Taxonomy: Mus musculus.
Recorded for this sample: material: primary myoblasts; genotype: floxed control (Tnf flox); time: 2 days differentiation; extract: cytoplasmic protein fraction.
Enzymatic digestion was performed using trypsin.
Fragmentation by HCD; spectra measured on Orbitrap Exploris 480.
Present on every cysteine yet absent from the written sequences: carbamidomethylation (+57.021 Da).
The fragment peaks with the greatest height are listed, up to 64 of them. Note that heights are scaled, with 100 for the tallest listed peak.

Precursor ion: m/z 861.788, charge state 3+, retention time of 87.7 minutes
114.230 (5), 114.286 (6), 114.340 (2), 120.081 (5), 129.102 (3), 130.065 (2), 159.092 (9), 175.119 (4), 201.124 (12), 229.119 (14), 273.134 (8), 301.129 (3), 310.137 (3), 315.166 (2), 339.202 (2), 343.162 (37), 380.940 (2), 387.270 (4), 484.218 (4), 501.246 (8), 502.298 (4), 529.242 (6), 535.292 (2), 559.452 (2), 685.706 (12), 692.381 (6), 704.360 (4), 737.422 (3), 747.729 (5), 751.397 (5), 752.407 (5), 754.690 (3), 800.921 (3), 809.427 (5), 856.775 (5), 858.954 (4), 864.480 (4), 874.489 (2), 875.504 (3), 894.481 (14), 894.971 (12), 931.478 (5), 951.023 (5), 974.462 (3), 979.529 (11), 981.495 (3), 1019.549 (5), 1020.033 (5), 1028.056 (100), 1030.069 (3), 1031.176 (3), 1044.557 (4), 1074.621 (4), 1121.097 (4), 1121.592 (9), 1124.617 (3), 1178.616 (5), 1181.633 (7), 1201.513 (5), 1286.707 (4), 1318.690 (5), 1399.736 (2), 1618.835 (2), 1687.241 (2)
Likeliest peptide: DLNWPGLAVDLAHHLQVSDDVIR (0.99)
Molecular formula: C115H179N33O35
Calculated monoisotopic mass: 2582.3241 Da
Intensity explained: 66%
Cleavages seen: 15 of 22
Organism: Mus musculus
Residues the ladder does not order: D1-L2, D10-A12, H14-L15, Q16-V17, S18-D19, V21-I22
Marked peaks:
114.230 5 n/a
114.286 6 n/a
114.340 2 n/a
120.081 5 n/a
129.102 3 n/a
130.065 2 n/a
159.092 9 W immonium
175.119 4 y1
201.124 12 a2
229.119 14 b2
273.134 8 int NW-CO
301.129 3 int NW
310.137 3 n/a
315.166 2 a3
339.202 2 int PGLA
343.162 37 b3
380.940 2 n/a
387.270 4 y3
484.218 4 n/a
501.246 8 a4
502.298 4 y4
529.242 6 b4
535.292 2 n/a
559.452 2 n/a
685.706 12 n/a
692.381 6 n/a
704.360 4 y6
737.422 3 n/a
747.729 5 y20+++
751.397 5 n/a
752.407 5 n/a
754.690 3 n/a
800.921 3 n/a
809.427 5 y14++
856.775 5 n/a
858.954 4 y15++
864.480 4 n/a
874.489 2 n/a
875.504 3 n/a
894.481 14 y16++
894.971 12 n/a
931.478 5 y8
951.023 5 y17++
974.462 3 n/a
979.529 11 y18++
981.495 3 n/a
1019.549 5 y19-NH3++
1020.033 5 n/a
1028.056 100 y19++
1030.069 3 n/a
1031.176 3 n/a
1044.557 4 n/a
1074.621 4 n/a
1121.097 4 y20++
1121.592 9 y20++ isotope
1124.617 3 n/a
1178.616 5 n/a
1181.633 7 y10
1201.513 5 n/a
1286.707 4 n/a
1318.690 5 y11
1399.736 2 n/a
1618.835 2 n/a
1687.241 2 n/a